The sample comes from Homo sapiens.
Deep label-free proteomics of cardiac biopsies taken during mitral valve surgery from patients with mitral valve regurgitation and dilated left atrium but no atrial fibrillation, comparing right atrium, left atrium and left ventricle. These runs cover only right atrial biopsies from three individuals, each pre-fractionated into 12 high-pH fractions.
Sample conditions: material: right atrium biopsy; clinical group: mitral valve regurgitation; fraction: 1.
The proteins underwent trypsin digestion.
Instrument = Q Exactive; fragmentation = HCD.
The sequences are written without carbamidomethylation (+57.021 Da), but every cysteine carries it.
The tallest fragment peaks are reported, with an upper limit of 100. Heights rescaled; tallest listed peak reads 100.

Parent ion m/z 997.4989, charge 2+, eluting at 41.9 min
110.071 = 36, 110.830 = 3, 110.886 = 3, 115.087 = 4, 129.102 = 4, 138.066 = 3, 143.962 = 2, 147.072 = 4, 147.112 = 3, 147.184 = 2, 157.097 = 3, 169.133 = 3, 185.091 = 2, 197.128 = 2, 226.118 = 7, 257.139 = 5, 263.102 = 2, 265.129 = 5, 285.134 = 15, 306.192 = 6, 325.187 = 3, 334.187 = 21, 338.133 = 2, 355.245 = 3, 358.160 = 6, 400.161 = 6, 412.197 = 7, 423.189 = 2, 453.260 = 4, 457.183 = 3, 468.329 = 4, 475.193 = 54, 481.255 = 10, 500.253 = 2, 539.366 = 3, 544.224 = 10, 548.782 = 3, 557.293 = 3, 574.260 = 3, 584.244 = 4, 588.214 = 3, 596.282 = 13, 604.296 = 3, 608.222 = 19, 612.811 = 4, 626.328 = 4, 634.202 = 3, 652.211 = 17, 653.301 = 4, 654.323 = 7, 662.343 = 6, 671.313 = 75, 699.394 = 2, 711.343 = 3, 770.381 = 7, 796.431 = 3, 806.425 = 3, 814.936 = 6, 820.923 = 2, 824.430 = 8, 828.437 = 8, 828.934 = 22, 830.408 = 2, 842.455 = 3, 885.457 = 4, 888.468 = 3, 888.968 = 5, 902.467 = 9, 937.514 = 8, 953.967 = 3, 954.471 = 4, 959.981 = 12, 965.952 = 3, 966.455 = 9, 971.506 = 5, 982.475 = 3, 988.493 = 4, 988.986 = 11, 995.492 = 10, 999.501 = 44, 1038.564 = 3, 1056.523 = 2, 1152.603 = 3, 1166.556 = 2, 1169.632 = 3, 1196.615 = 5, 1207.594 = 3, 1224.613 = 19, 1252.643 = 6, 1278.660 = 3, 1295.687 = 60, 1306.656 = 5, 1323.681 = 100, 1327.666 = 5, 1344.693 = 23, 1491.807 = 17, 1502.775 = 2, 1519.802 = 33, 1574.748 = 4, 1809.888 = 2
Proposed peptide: RVVIACEGNPQVPVHFDG
Posterior probability: 99%
Mods: only the fixed ones
Monoisotopic mass: 1992.9840 Da
Error: -0.4 ppm
Backbone bonds with an ion: 15 of 17
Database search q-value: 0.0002
From protein: Ribonuclease 4 (RNASE4, P34096)
Residues: 130-147
Neutral mass: 1992.983 Da
Residues the ladder does not order: R1-V3
Matched peaks: 338.13: y3; 475.19: y4; 574.26: y5; 671.31: y6; 770.38: y7; 995.49: y9; 1166.56: y11; 355.25: b3; 468.33: b4; 539.37: b5; 699.39: b6; 828.44: b7; 885.46: b8; 999.50: b9; 500.25: b9^2; 548.78: b10^2; 1224.61: b11; 612.81: b11^2; 1323.68: b12; 662.34: b12^2; 1519.80: b14; 828.93: b15^2; 902.47: b16^2; 959.98: b17^2; 457.18: y4-H2O; 653.30: y6-H2O; 982.48: b9-NH3; 1207.59: b11-NH3; 604.30: b11-NH3^2; 1306.66: b12-NH3; 1502.78: b14-NH3; 971.51: a9; 1196.62: a11; 1295.69: a12; 1491.81: a14; 988.49: p-H2O^2; 988.99: p-NH3^2; 169.13: VP-CO internal; 197.13: VP internal; 226.12: PQ internal; 257.14: HF-CO internal; 263.10: FD internal; 285.13: HF internal; 325.19: PQV internal; 334.19: PVH internal; 400.16: HFD internal; 481.26: PVHF internal; 596.28: PVHFD internal; 110.07: H immonium